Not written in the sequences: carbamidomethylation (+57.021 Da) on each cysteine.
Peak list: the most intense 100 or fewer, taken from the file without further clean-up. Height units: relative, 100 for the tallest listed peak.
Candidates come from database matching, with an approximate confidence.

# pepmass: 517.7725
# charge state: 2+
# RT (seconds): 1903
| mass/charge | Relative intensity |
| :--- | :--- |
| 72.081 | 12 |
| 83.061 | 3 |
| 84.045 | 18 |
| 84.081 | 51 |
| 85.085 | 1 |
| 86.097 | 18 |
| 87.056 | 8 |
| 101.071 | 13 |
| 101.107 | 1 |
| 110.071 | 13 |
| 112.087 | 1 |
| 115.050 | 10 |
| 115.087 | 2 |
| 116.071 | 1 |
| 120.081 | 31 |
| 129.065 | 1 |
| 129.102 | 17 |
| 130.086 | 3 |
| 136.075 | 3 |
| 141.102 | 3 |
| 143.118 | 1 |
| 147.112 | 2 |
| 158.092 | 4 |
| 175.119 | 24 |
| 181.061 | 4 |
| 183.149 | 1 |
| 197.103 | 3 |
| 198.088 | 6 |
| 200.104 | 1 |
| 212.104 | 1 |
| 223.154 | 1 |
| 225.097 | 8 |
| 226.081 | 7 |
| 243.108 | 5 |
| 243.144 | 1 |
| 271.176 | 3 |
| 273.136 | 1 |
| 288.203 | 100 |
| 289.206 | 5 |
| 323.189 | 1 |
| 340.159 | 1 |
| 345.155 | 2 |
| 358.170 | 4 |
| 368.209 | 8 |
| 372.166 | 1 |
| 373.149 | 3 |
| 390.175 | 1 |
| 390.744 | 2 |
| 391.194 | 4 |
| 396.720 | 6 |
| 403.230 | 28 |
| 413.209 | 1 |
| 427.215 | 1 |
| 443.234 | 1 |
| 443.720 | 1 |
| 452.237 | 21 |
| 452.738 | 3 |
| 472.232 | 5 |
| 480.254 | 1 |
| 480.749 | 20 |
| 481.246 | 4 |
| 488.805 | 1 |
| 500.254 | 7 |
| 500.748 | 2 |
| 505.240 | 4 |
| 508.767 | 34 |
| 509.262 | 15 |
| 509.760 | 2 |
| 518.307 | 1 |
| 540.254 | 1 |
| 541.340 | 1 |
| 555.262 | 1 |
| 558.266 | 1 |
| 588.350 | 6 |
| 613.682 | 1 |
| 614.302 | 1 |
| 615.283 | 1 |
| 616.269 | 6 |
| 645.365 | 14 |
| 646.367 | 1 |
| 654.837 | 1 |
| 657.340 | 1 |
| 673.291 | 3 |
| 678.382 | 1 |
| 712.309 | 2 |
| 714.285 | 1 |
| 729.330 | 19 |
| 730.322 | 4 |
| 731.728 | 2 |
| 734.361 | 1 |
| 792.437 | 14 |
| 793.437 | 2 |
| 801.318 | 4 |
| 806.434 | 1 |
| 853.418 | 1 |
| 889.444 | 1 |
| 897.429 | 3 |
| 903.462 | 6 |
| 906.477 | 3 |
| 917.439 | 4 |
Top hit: QNFK(+114.04)DLR
How sure: 99%
Calculated monoisotopic mass: 1033.5305 Da
Mass error: -0.0 ppm
Matched intensity: 59%
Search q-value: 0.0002
Protein: Major vault protein (Mvp, Q9EQK5)
Order taken from the database: none
Fragment annotation:
immonium Q-NH3 84.045
immonium L/I 86.097
immonium N 87.056
a1 101.071
immonium R-NH3 112.087
immonium F 120.081
y1-NH3 158.092
y1 175.119
b2-H2O 225.097
b2-NH3 226.081
b2 243.108
y2-NH3 271.176
y2 288.203
y2 isotope 289.206
y4++ 323.189
internal-K(+114.04)D 358.170
b3-H2O 372.166
b3-NH3 373.149
b3 390.175
y5++ 396.720
y3 403.230
internal-FK(+114.04)D 505.240
p-H2O++ 508.767
p-NH3++ 509.262
p-NH3++ isotope 509.760
b4-H2O 614.302
b4-NH3 615.283
y4 645.365
y4 isotope 646.367
b5-H2O 729.330
b5-NH3 730.322
y5 792.437
y5 isotope 793.437
y6-NH3 889.444
y6 906.477

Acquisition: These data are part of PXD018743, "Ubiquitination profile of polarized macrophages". Species sampled: Mus musculus. Digestion protease: trypsin. Instrument: Q Exactive; fragmentation: HCD.